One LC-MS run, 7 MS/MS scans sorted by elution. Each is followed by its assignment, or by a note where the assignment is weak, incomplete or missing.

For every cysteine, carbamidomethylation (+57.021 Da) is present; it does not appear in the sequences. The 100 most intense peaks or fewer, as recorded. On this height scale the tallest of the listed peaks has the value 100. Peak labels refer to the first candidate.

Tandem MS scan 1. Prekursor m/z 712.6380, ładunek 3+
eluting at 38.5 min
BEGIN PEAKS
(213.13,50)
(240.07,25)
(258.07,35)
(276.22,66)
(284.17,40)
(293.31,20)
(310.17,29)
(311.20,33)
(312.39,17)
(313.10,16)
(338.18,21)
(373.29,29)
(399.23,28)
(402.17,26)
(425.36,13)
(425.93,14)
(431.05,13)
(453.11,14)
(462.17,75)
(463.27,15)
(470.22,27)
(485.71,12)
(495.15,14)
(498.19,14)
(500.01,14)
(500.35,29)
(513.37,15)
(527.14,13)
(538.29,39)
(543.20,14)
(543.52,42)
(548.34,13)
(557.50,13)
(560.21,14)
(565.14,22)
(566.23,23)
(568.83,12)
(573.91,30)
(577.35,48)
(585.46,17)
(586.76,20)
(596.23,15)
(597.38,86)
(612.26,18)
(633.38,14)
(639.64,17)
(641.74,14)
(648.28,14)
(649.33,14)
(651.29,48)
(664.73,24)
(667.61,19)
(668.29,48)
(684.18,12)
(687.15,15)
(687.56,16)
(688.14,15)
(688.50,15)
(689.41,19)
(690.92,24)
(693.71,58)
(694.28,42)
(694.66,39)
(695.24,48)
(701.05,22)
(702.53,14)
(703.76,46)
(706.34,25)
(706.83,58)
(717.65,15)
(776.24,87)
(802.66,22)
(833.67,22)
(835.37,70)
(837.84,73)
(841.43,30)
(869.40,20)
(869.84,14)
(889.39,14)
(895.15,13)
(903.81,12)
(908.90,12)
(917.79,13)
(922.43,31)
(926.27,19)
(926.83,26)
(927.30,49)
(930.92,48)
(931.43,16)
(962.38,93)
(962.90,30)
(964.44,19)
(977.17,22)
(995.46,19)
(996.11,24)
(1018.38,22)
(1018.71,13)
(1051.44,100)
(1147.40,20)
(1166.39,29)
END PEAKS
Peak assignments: 213.13 b_2, 276.22 y_2, 284.17 b_3, 399.23 b_4, 462.17 y_4, 463.27 y_4 iso1, 470.22 b_5, 485.71 b_9^2, 543.52 b_10^2, 560.21 y_5-NH3, 577.35 y_5, 586.76 b_11^2, 648.28 y_11^2, 651.29 b_12^2, 706.34 y_6, 776.24 y_13^2, 835.37 y_7, 837.84 b_15^2, 841.43 b_8, 869.40 y_15^2, 927.30 y_16^2, 930.92 b_17^2, 962.38 y_17^2, 964.44 y_8, 995.46 b_18^2, 1051.44 y_9, 1166.39 y_10
Candidate: (fo)-ALADADKKEDSEEEDGEEK (prob. 85%); or something else (prob. 15%)
Modifications: formylation on the N-terminus; Formula: C85H134N22O42; Calculated monoisotopic mass: 2134.9026 Da; Matched intensity: 41%; Protein match: Histidine kinase/HSP90-like ATPase domain-containing protein (AB1Y20_016656, A0AB34ICA3)

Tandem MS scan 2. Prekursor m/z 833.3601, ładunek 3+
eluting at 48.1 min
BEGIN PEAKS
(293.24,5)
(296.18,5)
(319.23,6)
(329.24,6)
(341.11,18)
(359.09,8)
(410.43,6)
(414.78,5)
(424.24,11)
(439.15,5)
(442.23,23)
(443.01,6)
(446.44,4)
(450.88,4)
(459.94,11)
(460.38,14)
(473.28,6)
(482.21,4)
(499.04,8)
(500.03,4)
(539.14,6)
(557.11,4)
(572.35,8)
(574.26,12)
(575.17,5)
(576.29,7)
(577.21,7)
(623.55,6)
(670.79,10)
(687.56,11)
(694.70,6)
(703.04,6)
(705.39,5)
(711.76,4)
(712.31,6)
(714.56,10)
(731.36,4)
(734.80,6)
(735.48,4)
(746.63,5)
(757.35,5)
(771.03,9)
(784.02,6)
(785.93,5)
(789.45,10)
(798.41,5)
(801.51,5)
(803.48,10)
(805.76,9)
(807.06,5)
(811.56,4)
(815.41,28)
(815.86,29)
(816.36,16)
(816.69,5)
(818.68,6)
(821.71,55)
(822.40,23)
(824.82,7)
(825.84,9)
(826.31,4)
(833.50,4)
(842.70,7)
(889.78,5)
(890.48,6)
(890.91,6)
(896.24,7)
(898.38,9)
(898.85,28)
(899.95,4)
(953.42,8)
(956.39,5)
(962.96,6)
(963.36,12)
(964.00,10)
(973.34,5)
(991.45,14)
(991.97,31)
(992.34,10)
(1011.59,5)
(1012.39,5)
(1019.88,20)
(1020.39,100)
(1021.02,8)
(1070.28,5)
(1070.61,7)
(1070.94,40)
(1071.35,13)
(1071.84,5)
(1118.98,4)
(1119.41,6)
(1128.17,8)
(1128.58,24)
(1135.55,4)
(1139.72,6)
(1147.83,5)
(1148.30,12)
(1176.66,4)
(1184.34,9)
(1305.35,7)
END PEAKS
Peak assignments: 319.23 y_3, 341.11 b_3-H2O, 359.09 b_3, 442.23 b_4-H2O, 574.26 b_6, 575.17 b_6 iso1, 576.29 y_5, 670.79 y_11^2, 898.85 y_15^2, 963.36 y_16^2, 991.45 y_17^2, 1020.39 y_18^2, 1070.94 y_19^2, 1128.17 y_20^2, 1148.30 b_20^2
Candidate: (fo)-NTDTGGEQQAEYEEVKDEKDGK (prob. 90%)
Modifications: formylation on the N-terminus; Formula: C101H156N28O46; Calculated monoisotopic mass: 2497.0729 Da; Matched intensity: 30%; Protein match: Uncharacterized protein (AB1Y20_008912, A0AB34K312)

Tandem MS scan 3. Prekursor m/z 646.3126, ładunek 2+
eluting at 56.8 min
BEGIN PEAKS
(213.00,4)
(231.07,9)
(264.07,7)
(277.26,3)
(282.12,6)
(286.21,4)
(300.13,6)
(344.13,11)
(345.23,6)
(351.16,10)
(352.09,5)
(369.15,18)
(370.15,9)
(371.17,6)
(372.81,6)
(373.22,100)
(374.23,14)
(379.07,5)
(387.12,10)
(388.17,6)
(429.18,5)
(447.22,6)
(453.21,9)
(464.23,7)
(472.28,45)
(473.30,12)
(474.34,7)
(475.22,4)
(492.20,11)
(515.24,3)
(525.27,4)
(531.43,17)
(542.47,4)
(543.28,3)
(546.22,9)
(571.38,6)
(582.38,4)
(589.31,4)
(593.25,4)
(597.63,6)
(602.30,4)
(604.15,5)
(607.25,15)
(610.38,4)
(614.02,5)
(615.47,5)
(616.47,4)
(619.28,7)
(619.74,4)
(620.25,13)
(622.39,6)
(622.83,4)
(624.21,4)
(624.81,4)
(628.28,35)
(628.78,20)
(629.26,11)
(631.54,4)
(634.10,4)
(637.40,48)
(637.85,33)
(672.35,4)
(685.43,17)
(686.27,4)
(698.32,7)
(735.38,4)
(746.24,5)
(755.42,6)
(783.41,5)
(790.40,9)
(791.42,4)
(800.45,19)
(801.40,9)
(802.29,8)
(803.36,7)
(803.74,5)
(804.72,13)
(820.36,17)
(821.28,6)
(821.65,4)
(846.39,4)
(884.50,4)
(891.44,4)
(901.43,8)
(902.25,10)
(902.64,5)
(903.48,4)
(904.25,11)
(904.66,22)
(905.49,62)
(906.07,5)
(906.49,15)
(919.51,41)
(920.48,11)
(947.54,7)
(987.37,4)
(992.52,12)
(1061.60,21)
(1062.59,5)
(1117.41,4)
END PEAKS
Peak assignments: 213.00 b_2-H2O, 231.07 b_2, 373.22 y_3, 374.23 y_3 iso1, 464.23 a_4, 472.28 y_4, 473.30 y_4 iso1, 492.20 b_4, 531.43 y_10^2, 571.38 y_5, 589.31 b_5-H2O, 607.25 b_5, 610.38 y_6-H2O, 628.28 y_6, 637.40 prec-H2O^2, 685.43 y_7, 686.27 y_7 iso1, 783.41 y_8-NH3, 800.45 y_8, 801.40 y_8 iso1, 820.36 b_8, 821.28 b_8 iso1, 891.44 a_9, 901.43 b_9-H2O, 919.51 b_9, 920.48 b_9 iso1, 947.54 y_9, 1061.60 y_10, 1062.59 y_10 iso1
Candidate: TENFN(deam)GGVVPTR (prob. 99%)
Modifications: deamidation on N5; Formula: C55H86N16O20; Calculated monoisotopic mass: 1290.6204 Da; Matched intensity: 47%; Protein match: Uncharacterized protein (AB1Y20_003877, A0AB34J7X5)

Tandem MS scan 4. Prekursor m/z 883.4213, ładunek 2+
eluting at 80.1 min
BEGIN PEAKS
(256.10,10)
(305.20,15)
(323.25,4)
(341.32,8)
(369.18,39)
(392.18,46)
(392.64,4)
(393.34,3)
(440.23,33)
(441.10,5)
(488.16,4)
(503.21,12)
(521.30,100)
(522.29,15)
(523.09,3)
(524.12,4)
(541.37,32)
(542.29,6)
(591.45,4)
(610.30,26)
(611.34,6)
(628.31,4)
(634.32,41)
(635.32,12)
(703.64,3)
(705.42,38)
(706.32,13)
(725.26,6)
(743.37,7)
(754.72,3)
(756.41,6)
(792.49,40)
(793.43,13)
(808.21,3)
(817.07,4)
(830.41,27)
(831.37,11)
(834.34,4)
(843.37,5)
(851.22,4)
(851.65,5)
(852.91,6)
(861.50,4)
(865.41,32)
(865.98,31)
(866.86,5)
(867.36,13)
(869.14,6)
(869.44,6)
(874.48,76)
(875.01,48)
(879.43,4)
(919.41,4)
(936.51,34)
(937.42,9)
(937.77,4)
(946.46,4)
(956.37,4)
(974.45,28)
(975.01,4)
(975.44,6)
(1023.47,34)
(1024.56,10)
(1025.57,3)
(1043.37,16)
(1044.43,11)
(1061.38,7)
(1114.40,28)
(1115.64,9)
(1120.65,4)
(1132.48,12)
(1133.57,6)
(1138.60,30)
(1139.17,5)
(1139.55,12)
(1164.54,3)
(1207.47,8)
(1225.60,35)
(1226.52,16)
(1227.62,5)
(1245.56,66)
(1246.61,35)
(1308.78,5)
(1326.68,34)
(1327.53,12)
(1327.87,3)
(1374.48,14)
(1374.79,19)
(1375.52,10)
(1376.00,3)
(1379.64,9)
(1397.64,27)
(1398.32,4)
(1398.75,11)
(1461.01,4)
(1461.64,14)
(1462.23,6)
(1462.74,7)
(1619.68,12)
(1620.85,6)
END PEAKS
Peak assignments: 256.10 b_2, 305.20 y_3, 341.32 a_3, 369.18 b_3, 392.18 y_4, 440.23 b_4, 441.10 b_4 iso1, 503.21 y_5-H2O or y_11-H2O^2, 521.30 y_5, 522.29 y_5 iso1, 541.37 b_5, 542.29 b_5 iso1, 610.30 b_6-H2O, 628.31 b_6, 634.32 y_6, 635.32 y_6 iso1, 705.42 y_7, 706.32 y_7 iso1, 743.37 b_7, 792.49 y_8, 793.43 y_8 iso1, 830.41 b_8, 831.37 b_8 iso1, 861.50 y_9-H2O, 869.44 b_9-H2O, 874.48 prec-H2O^2, 879.43 y_9, 919.41 y_10-NH3, 936.51 y_10, 937.42 y_10 iso1, 946.46 a_10, 956.37 b_10-H2O, 974.45 b_10, 1023.47 y_11, 1024.56 y_11 iso1, 1061.38 b_11, 1120.65 y_12-H2O, 1132.48 b_12, 1133.57 b_12 iso1, 1138.60 y_12, 1207.47 y_13-H2O, 1225.60 y_13, 1226.52 y_13 iso1, 1245.56 b_13, 1246.61 b_13 iso1, 1326.68 y_14, 1327.53 y_14 iso1, 1374.79 b_14, 1379.64 y_15-H2O, 1397.64 y_15, 1461.64 b_15, 1619.68 b_17, 1620.85 b_17 iso1
Candidate: (fo)-NLIATSDSGSSAIESGTK (prob. 90%)
Modifications: formylation on the N-terminus; Formula: C71H120N20O32; Calculated monoisotopic mass: 1764.8378 Da; Matched intensity: 74%; Protein match: Uncharacterized protein (AB1Y20_017967, A0AB34JM48)

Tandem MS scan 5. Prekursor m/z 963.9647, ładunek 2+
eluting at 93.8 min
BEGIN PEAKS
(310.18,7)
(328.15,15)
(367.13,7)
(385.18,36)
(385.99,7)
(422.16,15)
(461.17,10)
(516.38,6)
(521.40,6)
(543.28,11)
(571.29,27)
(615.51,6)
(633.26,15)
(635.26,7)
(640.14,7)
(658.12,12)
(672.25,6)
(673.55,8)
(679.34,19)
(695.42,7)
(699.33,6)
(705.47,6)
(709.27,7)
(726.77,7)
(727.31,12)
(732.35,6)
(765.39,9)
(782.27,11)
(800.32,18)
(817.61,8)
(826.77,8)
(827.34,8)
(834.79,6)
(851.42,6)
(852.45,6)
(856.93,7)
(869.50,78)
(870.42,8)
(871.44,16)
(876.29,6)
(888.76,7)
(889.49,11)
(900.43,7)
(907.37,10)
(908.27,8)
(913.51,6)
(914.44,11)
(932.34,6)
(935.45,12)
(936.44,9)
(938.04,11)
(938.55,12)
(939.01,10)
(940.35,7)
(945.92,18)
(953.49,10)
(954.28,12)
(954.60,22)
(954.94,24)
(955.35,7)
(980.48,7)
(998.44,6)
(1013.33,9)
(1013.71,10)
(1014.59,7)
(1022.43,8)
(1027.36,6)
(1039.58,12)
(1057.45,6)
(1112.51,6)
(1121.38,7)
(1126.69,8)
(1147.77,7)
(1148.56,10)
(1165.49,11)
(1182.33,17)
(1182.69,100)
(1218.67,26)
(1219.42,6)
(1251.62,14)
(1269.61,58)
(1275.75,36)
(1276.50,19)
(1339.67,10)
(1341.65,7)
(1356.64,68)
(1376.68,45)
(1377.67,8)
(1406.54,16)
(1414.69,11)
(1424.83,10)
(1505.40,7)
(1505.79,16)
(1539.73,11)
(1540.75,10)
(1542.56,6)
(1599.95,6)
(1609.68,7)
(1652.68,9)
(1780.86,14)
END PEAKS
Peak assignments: 310.18 b_3-H2O, 328.15 b_3, 367.13 b_4-H2O, 385.18 b_4, 385.99 b_4 iso1, 422.16 y_3, 521.40 y_4, 543.28 a_5 or y_9^2, 571.29 b_5, 658.12 b_6 or y_5, 727.31 b_7-H2O, 800.32 y_14^2, 851.42 y_7-H2O, 852.45 y_7-NH3, 856.93 y_15^2, 869.50 y_7, 870.42 y_7 iso1, 900.43 y_16^2, 954.94 prec-H2O^2, 980.48 y_8-H2O, 998.44 y_8, 1165.49 y_10-NH3, 1182.69 y_10, 1251.62 b_12-H2O or y_11-H2O, 1269.61 y_11, 1339.67 y_12-NH3, 1356.64 y_12, 1406.54 b_13, 1505.79 b_14, 1652.68 b_15, 1780.86 b_16
Candidate: (fo)-VSLGWSSPSEPNHVFQK (prob. 90%)
Modifications: formylation on the N-terminus; Formula: C87H127N23O27; Calculated monoisotopic mass: 1925.9272 Da; Matched intensity: 47%

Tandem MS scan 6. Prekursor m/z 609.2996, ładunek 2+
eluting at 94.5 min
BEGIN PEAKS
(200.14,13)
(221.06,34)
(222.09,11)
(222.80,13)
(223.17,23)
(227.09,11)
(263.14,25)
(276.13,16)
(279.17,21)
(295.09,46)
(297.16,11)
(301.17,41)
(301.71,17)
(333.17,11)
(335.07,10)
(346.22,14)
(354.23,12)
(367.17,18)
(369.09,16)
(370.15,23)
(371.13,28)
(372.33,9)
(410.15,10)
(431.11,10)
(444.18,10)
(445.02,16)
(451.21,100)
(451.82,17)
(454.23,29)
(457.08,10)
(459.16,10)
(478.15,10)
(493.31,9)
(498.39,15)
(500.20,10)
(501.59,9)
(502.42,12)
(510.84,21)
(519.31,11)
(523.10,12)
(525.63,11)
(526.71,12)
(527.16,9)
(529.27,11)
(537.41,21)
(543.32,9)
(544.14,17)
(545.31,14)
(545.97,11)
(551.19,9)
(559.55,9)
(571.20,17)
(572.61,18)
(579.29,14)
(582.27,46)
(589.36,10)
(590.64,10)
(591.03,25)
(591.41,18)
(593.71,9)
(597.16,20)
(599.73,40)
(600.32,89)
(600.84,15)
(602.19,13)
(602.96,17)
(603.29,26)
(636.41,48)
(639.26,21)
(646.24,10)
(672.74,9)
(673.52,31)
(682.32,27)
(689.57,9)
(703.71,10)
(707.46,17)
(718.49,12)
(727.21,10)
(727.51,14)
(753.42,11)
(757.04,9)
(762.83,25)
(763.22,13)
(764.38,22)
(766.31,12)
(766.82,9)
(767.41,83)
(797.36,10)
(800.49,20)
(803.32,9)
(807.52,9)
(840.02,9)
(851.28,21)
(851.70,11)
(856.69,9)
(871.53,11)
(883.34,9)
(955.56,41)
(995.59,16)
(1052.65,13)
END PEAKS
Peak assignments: 223.17 y_2, 354.23 y_3 or y_7^2, 367.17 b_4, 451.21 y_4, 454.23 b_5, 579.29 y_5, 582.27 b_7, 600.32 prec-H2O^2, 636.41 y_6, 639.26 b_8, 764.38 y_8, 767.41 b_9, 995.59 b_11
Candidate: (fo)-GAPLSGAGKPMGF (prob. 75%); or something else (prob. 25%)

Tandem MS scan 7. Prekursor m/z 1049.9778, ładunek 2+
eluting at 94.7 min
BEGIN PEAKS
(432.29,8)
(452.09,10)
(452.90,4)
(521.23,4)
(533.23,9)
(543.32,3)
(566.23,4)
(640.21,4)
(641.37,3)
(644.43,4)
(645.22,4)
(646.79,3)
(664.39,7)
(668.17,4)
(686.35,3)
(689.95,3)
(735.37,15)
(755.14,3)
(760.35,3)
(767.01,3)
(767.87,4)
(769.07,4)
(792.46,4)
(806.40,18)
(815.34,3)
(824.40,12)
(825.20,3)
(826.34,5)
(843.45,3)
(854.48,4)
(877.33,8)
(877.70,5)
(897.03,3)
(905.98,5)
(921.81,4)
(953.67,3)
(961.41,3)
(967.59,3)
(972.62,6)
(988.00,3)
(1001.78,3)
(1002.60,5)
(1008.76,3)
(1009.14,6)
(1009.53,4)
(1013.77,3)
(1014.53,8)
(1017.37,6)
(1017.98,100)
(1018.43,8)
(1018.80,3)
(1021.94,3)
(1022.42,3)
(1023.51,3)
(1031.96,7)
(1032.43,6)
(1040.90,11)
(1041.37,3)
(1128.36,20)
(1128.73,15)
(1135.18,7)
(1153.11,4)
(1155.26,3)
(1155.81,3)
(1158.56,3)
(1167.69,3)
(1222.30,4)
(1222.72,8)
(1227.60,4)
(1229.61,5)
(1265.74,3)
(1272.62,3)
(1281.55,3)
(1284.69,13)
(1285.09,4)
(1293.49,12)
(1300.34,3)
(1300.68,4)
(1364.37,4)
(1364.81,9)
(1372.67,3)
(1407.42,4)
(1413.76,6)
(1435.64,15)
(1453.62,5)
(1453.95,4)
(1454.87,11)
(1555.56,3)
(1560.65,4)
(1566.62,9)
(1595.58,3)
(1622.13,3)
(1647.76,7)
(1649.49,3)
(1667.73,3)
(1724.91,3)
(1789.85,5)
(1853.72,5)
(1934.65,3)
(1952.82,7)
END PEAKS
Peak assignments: 432.29 y_4, 452.09 b_3, 521.23 b_4-H2O, 533.23 y_5, 664.39 y_6, 668.17 b_5-H2O, 686.35 b_5, 735.37 y_7, 806.40 y_8, 815.34 b_6, 824.40 y_16^2, 877.33 y_9, 1014.53 y_10, 1040.90 prec-H2O^2, 1128.36 y_11, 1222.72 b_10, 1227.60 y_12, 1284.69 y_13, 1293.49 b_11, 1364.81 b_12, 1413.76 y_14, 1435.64 b_13, 1560.65 y_15, 1566.62 b_14, 1647.76 y_16, 1667.73 b_15, 1724.91 b_16, 1853.72 b_17, 1952.82 b_18
Candidate: (fo)-FLYSM(ox)EGVNHAAAMTGEVK (prob. 80%); or something else (prob. 20%)

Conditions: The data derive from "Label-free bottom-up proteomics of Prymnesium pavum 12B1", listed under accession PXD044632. Species of origin: Prymnesium parvum. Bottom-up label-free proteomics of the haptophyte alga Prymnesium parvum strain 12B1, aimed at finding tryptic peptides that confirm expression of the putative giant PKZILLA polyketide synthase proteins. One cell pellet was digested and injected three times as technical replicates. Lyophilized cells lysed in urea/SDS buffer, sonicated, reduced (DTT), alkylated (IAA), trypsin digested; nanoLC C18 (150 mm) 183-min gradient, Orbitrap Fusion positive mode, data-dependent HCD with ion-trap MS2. Recorded for this sample: strain: 12B1; material: lyophilized cell pellet; extract: tryptic peptides (urea/SDS lysate). Protease: trypsin. Spectra were acquired by CID fragmentation; the instrument was Orbitrap Fusion. Fragment tolerance: 0.5 m/z.